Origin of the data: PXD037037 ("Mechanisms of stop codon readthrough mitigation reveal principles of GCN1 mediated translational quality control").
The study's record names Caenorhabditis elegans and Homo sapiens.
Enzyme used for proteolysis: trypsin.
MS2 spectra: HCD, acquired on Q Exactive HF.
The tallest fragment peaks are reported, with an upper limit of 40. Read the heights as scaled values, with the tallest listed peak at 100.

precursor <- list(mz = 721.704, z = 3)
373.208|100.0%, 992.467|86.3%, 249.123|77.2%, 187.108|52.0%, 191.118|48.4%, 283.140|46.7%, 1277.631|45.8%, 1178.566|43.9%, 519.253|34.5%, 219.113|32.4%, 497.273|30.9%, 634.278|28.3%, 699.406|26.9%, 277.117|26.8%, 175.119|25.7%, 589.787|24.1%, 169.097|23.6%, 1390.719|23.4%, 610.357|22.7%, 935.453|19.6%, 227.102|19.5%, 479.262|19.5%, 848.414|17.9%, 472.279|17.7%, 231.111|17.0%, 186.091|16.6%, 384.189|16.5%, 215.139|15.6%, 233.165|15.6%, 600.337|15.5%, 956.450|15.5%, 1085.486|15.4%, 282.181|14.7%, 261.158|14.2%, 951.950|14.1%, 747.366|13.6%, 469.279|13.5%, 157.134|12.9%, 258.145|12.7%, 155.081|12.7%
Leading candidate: FEPGQTLIVK(cm)GSTIDESQR
Probability correct: 0.75
Not ruled out: nothing close
Measured neutral mass: 2162.090 Da
Marked peaks: 992.47 [y9], 249.12 [a2], 283.14 [internal PGQ], 1277.63 [y11], 1178.57 [y10], 519.25 [y4], 497.27 [internal PGQTL], 634.28 [y5], 277.12 [b2], 175.12 [y1], 589.79 [y10^2], 1390.72 [y12], 610.36 [internal PGQTLI], 935.45 [y8], 227.10 [internal EP], 848.41 [y7], 384.19 [internal PGQT], 215.14 [internal TL], 747.37 [y6], 155.08 [internal PG]